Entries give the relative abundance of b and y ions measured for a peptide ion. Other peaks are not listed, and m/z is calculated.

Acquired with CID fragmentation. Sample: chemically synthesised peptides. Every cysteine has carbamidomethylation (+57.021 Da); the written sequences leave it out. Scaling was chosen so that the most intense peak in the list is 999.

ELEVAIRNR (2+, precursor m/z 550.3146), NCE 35
175.12 = 68 <y1>, 243.13 = 66 <b2>, 279.68 = 14 <y4^2>, 289.16 = 93 <y2>, 315.20 = 41 <y5^2>,
364.73 = 668 <y6^2>, 372.18 = 76 <b3>, 406.24 = 1 <b7^2>, 429.25 = 164 <y7^2>, 445.26 = 48 <y3>,
471.24 = 15 <b4>, 485.79 = 999 <y8^2>, 558.35 = 41 <y4>, 629.38 = 88 <y5>, 655.37 = 13 <b6>,
728.45 = 63 <y6>, 811.47 = 74 <b7>, 857.50 = 35 <y7>, 925.51 = 152 <b8>, 970.58 = 1 <y8>

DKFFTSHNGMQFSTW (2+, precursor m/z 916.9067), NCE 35
306.14 = 76 <y2>, 391.20 = 58 <b3>, 393.18 = 25 <y3>, 432.21 = 21 <b7^2>, 489.23 = 7 <b8^2>,
538.27 = 89 <b4>, 540.25 = 77 <y4>, 554.24 = 20 <y9^2>, 583.26 = 22 <b10^2>, 639.31 = 101 <b5>,
647.29 = 150 <b11^2>, 648.28 = 27 <y11^2>, 668.30 = 102 <y5>, 720.82 = 420 <b12^2>, 721.81 = 50 <y12^2>,
726.35 = 81 <b6>, 764.34 = 353 <b13^2>, 795.35 = 28 <y13^2>, 799.34 = 49 <y6>, 814.86 = 999 <b14^2>,
856.37 = 76 <y7>, 859.39 = 400 <y14^2>, 863.40 = 233 <b7>, 970.41 = 80 <y8>, 977.45 = 164 <b8>,
1034.47 = 75 <b9>, 1107.47 = 202 <y9>, 1165.51 = 346 <b10>, 1194.50 = 224 <y10>, 1293.57 = 436 <b11>,
1295.55 = 229 <y11>, 1440.64 = 312 <b12>, 1442.62 = 136 <y12>, 1527.67 = 138 <b13>, 1589.68 = 114 <y13>,
1628.72 = 10 <b14>

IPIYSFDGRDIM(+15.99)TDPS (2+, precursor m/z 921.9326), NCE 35
318.13 = 8 <y3>, 324.23 = 12 <b3>, 419.18 = 4 <y4>, 487.29 = 18 <b4>, 504.23 = 1 <y9^2>,
525.27 = 2 <b9^2>, 566.21 = 16 <y5>, 574.32 = 11 <b5>, 635.27 = 3 <y11^2>, 639.33 = 7 <b11^2>,
679.30 = 9 <y6>, 712.85 = 44 <b12^2>, 721.39 = 9 <b6>, 760.32 = 8 <y13^2>, 763.37 = 18 <b13^2>,
794.32 = 4 <y7>, 820.88 = 999 <b14^2>, 836.42 = 61 <b7>, 865.39 = 34 <y15^2>, 869.41 = 37 <b15^2>,
950.42 = 5 <y8>, 1007.45 = 47 <y9>, 1049.54 = 20 <b9>, 1122.47 = 27 <y10>, 1164.57 = 35 <b10>,
1269.54 = 20 <y11>, 1277.65 = 73 <b11>, 1356.57 = 37 <y12>, 1424.69 = 39 <b12>, 1519.64 = 25 <y13>,
1525.74 = 21 <b13>, 1632.72 = 7 <y14>, 1640.76 = 138 <b14>, 1729.77 = 1 <y15>, 1737.82 = 1 <b15>

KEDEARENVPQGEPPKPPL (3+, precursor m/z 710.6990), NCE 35
229.15 = 108 <y2>, 258.14 = 11 <b2>, 276.18 = 1 <y5^2>, 287.13 = 1 <b5^2>, 324.71 = 79 <y6^2>,
326.21 = 513 <y3>, 365.18 = 4 <b6^2>, 373.17 = 34 <b3>, 389.23 = 2 <y7^2>, 429.70 = 10 <b7^2>,
454.30 = 20 <y4>, 486.72 = 38 <b8^2>, 502.21 = 17 <b4>, 530.30 = 199 <y10^2>, 536.26 = 137 <b9^2>,
551.36 = 19 <y5>, 573.25 = 10 <b5>, 579.83 = 28 <y11^2>, 584.78 = 60 <b10^2>, 636.85 = 13 <y12^2>,
648.41 = 598 <y6>, 677.32 = 59 <b12^2>, 701.37 = 47 <y13^2>, 729.35 = 15 <b6>, 741.84 = 439 <b13^2>,
777.45 = 13 <y7>, 779.42 = 16 <y14^2>, 790.37 = 37 <b14^2>, 814.94 = 67 <y15^2>, 834.47 = 119 <y8>,
838.90 = 22 <b15^2>, 858.40 = 20 <b7>, 879.46 = 141 <y16^2>, 902.94 = 999 <b16^2>, 936.98 = 169 <y17^2>,
951.47 = 93 <b17^2>, 962.53 = 22 <y9>, 972.44 = 33 <b8>, 1000.00 = 6 <b18^2>, 1001.50 = 314 <y18^2>,
1059.58 = 154 <y10>, 1071.51 = 414 <b9>, 1158.65 = 8 <y11>, 1168.56 = 9 <b10>, 1272.69 = 4 <y12>,
1296.62 = 12 <b11>, 1353.64 = 10 <b12>, 1401.74 = 1 <y13>, 1482.68 = 183 <b13>, 1579.73 = 5 <b14>,
1676.79 = 7 <b15>

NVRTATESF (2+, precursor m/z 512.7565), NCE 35
166.09 = 309 <y1>, 214.12 = 110 <b2>, 236.14 = 3 <b4^2>, 253.12 = 639 <y2>, 322.18 = 7 <b6^2>,
370.22 = 198 <b3>, 382.16 = 108 <y3>, 386.70 = 68 <b7^2>, 406.20 = 2 <y7^2>, 430.22 = 682 <b8^2>,
455.74 = 21 <y8^2>, 471.27 = 44 <b4>, 483.21 = 204 <y4>, 542.30 = 291 <b5>, 554.25 = 25 <y5>,
643.35 = 270 <b6>, 655.29 = 142 <y6>, 772.39 = 999 <b7>, 811.39 = 399 <y7>, 859.43 = 632 <b8>,
910.46 = 6 <y8>

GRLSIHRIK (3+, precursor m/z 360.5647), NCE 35
147.11 = 129 <y1>, 164.11 = 2 <b3^2>, 207.63 = 75 <b4^2>, 208.65 = 6 <y3^2>, 214.13 = 65 <b2>,
260.20 = 93 <y2>, 264.17 = 23 <b5^2>, 277.18 = 906 <y4^2>, 327.21 = 58 <b3>, 332.70 = 352 <b6^2>,
333.72 = 112 <y5^2>, 377.24 = 33 <y6^2>, 410.75 = 999 <b7^2>, 414.25 = 630 <b4>, 416.30 = 506 <y3>,
467.29 = 719 <b8^2>, 511.83 = 38 <y8^2>, 527.33 = 560 <b5>, 553.36 = 541 <y4>, 664.39 = 27 <b6>,
666.44 = 13 <y5>, 753.47 = 8 <y6>, 820.49 = 2 <b7>